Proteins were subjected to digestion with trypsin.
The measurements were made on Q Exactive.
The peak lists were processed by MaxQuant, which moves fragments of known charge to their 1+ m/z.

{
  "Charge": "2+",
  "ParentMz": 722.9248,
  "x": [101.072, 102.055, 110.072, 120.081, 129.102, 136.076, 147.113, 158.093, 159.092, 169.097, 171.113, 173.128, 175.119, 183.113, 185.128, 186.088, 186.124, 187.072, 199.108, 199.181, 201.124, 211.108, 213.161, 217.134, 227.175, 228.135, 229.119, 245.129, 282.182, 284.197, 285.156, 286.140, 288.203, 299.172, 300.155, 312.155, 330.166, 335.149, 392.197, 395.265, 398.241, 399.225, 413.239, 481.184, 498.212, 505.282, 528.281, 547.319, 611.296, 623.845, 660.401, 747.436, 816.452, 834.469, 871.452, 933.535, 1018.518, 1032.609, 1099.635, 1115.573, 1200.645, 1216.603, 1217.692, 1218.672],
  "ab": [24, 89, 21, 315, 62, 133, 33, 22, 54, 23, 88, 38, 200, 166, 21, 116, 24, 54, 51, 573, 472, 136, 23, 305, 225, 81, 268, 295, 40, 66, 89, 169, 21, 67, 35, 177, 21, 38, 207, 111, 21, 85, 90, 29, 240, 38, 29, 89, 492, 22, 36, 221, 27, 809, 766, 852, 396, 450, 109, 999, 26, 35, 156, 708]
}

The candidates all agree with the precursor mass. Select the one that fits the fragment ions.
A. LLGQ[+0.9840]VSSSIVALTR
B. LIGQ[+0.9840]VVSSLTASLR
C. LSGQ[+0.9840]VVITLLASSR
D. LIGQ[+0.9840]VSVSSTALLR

LIGQ[+0.9840]VVSSLTASLR, labeled B.

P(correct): 0.99
Matched peaks: y1+ = 175.119; y2+ = 288.203; y5+ = 547.319; y6+ = 660.401; y7+ = 747.436; y8+ = 834.469; y9+ = 933.535; y10+ = 1032.609; y12+ = 1218.672; b2+ = 227.175; b3+ = 284.197; b4+ = 413.239; y1-NH3+ = 158.093; y8-H2O+ = 816.452; a2+ = 199.181; internal-GQ[+0.9840]V = 286.140; internal-IGQ[+0.9840] = 300.155; internal-IGQ[+0.9840]V = 399.225